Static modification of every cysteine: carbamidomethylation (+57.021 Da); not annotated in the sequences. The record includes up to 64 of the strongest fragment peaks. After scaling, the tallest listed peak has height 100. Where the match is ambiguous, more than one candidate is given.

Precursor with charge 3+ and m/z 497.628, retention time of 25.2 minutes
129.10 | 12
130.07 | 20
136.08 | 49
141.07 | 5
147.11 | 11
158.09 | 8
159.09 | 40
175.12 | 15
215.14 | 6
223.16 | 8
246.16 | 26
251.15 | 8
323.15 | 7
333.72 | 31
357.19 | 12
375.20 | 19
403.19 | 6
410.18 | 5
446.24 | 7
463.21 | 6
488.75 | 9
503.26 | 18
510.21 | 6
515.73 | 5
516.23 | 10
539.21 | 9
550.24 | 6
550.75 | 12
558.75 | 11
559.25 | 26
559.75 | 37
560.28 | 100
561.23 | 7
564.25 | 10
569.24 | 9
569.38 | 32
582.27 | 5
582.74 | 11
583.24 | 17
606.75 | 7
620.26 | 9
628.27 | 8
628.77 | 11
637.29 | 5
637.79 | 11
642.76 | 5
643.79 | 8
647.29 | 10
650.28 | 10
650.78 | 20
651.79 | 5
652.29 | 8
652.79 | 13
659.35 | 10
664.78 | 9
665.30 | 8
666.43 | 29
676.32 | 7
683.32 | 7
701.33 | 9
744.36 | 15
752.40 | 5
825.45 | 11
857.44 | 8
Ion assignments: [(158.09, "y1-NH3"), (175.12, "y1"), (246.16, "y2"), (333.72, "y6^2+"), (569.38, "y5"), (666.43, "y6"), (825.45, "b7")]
Rank 1: NEKDKPLPPLLAR - highly likely, 90%
Modifications: none | Monoisotopic mass: 1489.8617 Da | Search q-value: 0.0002 | Source protein: Chromodomain-helicase-DNA-binding protein 3 (CHD3, Q12873) | Organism: Homo sapiens

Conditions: Species sampled: Homo sapiens. Proximity labeling (BioID2) was used to identify nuclear proteins that interact with the SOX11 transcription factor in a mantle cell lymphoma cell line. Cells expressing doxycycline-inducible BioID2-SOX11 fusion or BioID2 alone were biotin-labelled, and biotinylated nuclear proteins were pulled down with streptavidin, with three biological replicates per condition. The sample: strain: JVM2; material: nuclear protein extract; genotype: BioID2-SOX11 fusion; treatment: doxycycline 0.1 ug/mL and biotin 50 uM; time: 24 h; extract: streptavidin pull-down of biotinylated proteins. The digestion used trypsin. Spectra were acquired by HCD fragmentation; the instrument was Orbitrap Fusion Lumos.